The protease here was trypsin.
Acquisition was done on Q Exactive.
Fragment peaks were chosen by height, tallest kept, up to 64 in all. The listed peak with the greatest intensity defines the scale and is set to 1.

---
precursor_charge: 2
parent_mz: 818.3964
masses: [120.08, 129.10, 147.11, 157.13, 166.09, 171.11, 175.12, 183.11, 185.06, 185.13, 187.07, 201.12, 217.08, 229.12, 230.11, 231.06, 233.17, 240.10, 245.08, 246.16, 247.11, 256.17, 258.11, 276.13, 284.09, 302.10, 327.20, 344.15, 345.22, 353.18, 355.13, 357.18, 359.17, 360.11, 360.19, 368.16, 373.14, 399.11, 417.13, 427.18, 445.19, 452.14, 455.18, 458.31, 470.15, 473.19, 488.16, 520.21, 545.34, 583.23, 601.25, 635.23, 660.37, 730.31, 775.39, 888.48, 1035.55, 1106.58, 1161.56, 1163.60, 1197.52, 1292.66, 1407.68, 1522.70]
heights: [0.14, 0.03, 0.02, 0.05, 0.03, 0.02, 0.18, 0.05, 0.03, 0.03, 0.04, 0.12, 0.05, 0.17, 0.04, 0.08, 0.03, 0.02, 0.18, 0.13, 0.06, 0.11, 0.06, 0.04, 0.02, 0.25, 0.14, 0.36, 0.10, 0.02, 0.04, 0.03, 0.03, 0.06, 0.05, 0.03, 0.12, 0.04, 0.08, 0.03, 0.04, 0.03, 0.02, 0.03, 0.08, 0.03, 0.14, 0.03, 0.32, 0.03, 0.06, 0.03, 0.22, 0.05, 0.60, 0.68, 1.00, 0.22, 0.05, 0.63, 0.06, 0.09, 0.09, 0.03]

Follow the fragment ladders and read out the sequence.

Precursor m/z = 818.3964, charge = 2+, neutral mass = 1634.778 Da.

y ladder, starting at 19.018 for water plus a proton, read from the C-terminus:
y1 175.12: +156.10 = R
y2 246.16: +71.04 = A
y3 345.22: +99.06 = V
y4 458.31: +113.09 = L/I
y5 545.34: +87.03 = S
y6 660.37: +115.03 = D
y7 775.39: +115.02 = D
y8 888.48: +113.09 = L/I
y9 1035.55: +147.07 = F
y10 1106.58: +71.03 = A
y11 1163.60: +57.02 = G
y12 1292.66: +129.06 = E
y13 1407.68: +115.02 = D
y14 1522.70: +115.02 = D
From: last y ion; to: whole peptide (MH+); difference: 113.09 = L/I

b series, N-terminal end first, starting from the mass of a proton (1.007):
b2 229.12: +228.11 = a gap that could be D + L/I, or E + V, or M + P
b3 344.15: +115.03 = D
b4 473.19: +129.04 = E
b ion 601.25: +128.06 = a gap that could be Q, or A + G

Assigned peptide LDDEGAFIDDSIVAR, theoretical mass 1634.779 Da. Caveat: nothing in these steps tells L from I.

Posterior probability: 99%
Explained peaks:
120.08 immonium F
171.11 internal VA
175.12 y1
187.07 internal EG
201.12 a2
217.08 internal DE-CO
229.12 b2
231.06 internal DD
240.10 internal EGA-H2O
245.08 internal DE
246.16 y2
258.11 internal EGA
276.13 internal GAF
284.09 internal DEG-H2O
302.10 internal DEG
344.15 b3
345.22 y3
360.11 internal DDE
373.14 internal DEGA
417.13 internal DDEG
445.19 a4
455.18 b4-H2O
458.31 y4
473.19 b4
545.34 y5
583.23 b6-H2O
601.25 b6
660.37 y6
730.31 b7-H2O
775.39 y7
888.48 y8
1035.55 y9
1106.58 y10
1163.60 y11
1292.66 y12
1407.68 y13
1522.70 y14